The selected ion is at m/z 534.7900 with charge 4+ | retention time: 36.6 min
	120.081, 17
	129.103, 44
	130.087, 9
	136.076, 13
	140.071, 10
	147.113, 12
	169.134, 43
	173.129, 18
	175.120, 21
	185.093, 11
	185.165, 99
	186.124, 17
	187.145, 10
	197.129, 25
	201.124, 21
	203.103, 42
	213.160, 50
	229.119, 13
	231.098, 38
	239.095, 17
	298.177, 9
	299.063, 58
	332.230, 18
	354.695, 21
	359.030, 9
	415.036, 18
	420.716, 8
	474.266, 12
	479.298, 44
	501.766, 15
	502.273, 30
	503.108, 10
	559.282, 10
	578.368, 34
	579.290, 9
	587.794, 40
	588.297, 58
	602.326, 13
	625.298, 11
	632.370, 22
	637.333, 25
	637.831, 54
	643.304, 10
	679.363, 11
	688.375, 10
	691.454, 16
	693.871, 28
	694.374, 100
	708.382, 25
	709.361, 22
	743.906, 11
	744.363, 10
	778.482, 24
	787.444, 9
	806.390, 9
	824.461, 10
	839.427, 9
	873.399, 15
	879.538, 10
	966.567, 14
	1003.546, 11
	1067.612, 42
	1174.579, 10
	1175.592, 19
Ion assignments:
| m/z | ion |
|---|---|
| 147.113 | y1+ |
| 332.230 | y3+ |
| 479.298 | y4+ |
| 578.368 | y5+ |
| 691.454 | y6+ |
| 778.482 | y7+ |
| 879.538 | y8+ |
| 966.567 | y9+ |
| 1067.612 | y10+ |
| 632.370 | y12++ |
| 231.098 | b2+ |
| 744.363 | b6+ |
| 873.399 | b7+ |
| 129.103 | y1-H2O+ |
| 130.087 | y1-NH3+ |
| 688.375 | y13-NH3++ |
| 203.103 | a2+ |
| 298.177 | PVT internal |
| 120.081 | F immonium |
Putative peptide: TEEKQQEPVTSTSLVFGKK
Match probability: 0.90
Backbone bonds with an ion: 12 of 18 | Precursor neutral mass: 2135.131 Da

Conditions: In terms of species, the sample is from Homo sapiens. Peptides were produced with trypsin as the protease. MS2 fragmentation method: HCD.